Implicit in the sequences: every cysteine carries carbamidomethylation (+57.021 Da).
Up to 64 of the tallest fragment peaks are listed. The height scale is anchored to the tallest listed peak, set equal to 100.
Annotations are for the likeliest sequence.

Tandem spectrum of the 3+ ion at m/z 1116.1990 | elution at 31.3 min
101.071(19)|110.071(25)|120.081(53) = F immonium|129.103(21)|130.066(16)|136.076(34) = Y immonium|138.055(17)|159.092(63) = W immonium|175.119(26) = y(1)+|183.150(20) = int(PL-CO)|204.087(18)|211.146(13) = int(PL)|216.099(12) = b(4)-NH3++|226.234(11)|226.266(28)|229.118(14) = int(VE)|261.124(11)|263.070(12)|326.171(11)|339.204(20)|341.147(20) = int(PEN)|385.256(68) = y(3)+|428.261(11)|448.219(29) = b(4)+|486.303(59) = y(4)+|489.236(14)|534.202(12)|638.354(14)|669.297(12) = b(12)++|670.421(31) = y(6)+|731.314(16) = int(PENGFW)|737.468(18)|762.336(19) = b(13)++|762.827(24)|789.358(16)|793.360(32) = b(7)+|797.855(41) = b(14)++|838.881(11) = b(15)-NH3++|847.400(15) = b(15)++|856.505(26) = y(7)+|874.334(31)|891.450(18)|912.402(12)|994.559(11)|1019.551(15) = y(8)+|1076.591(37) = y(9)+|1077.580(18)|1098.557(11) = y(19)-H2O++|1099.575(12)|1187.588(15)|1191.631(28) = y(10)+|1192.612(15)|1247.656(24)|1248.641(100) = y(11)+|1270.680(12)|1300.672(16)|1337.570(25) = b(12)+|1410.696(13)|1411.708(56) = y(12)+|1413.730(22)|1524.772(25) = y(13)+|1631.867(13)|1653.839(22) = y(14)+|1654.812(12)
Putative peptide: KGFDPM[+15.9949]TPENGFWAVELYGN[+0.9840]GYWALTPLR (likely); KGFDP[+15.9949]MTPENGFWAVELYGN[+0.9840]GYWALTPLR (long shot)
Taxon: Homo sapiens

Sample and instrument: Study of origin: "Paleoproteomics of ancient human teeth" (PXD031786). The sample originates from Homo sapiens. Sample details: material: ancient tooth. Proteins were subjected to digestion with trypsin. Spectra from Orbitrap Exploris 480.